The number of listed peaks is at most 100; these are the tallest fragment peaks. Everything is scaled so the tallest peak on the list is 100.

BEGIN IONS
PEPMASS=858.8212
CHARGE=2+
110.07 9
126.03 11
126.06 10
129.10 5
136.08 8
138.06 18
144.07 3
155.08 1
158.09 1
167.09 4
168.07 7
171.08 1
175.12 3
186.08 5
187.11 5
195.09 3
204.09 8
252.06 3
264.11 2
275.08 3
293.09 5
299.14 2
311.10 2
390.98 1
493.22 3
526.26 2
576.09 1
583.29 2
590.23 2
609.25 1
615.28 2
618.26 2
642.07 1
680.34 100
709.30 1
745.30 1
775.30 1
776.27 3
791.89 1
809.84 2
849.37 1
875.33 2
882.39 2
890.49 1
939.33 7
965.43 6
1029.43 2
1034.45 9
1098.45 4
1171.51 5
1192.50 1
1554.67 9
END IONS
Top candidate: YYGHS(+79.97)M(+15.99)SDPGTSYR
Assignment confidence: very high, 99%
Formula: C70H98N19O28PS
Monoisotopic mass: 1715.6287 Da
Precursor error: -0.5 ppm
Explained intensity: 54%
Bond coverage: 6 of 13
Protein: Pyruvate dehydrogenase E1 component subunit alpha (A0A913XX10)
Species: Exaiptasia diaphana
Neutral mass: 1715.628 Da
Residues the ladder does not order: Y1-S5, S7-D8, T11-Y13
Peaks accounted for: 175.12 -> y1 | 526.26 -> y4 | 583.29 -> y5 | 680.34 -> y6 | 882.39 -> y8 | 1029.43 -> y9 | 158.09 -> y1-NH3 | 965.43 -> y9-CH4SO | 1098.45 -> y10-H3PO4 | 618.26 -> y11-H3PO4^2 | 590.23 -> b5-H3PO4 | 939.33 -> b8-H3PO4 | 299.14 -> a2 | 809.84 -> precursor-H3PO4^2 | 155.08 -> internal-PG | 167.09 -> internal-GH-CO | 195.09 -> internal-GH | 110.07 -> H immonium | 136.08 -> Y immonium

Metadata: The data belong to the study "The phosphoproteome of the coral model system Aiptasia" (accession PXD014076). Sample from Exaiptasia diaphana. Experimental condition: material: whole anemones; extract: TiO2 phosphopeptide enrichment after high pH fractionation. The proteins had been digested by trypsin. Charge deconvolution was applied to those fragments whose charge was readable.